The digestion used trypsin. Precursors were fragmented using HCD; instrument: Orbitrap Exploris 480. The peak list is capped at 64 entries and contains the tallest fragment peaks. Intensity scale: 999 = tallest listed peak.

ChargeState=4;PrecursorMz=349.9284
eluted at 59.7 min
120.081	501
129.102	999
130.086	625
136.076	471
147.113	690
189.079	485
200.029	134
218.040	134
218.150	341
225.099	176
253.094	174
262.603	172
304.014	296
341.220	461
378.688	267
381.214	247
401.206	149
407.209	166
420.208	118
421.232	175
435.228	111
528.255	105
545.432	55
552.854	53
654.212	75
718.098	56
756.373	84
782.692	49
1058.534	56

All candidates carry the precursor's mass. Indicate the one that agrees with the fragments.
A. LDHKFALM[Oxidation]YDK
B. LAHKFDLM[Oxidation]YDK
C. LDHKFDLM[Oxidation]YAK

Best fit: C
How many b and y ions does each candidate match? 3 for A, 1 for B and 6 for C.

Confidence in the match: 99%
Fragment assignments:
ion	m/z
y1 +K	147.113
y2 +A	218.150
y3 +Y	381.214
b6	756.373
b6^2	378.688
b7^2 +L	435.228
y1-18	129.102
y1-17	130.086
internal DH-28	225.099
internal DH	253.094
internal DHKF	528.255
F immonium	120.081
Y immonium	136.076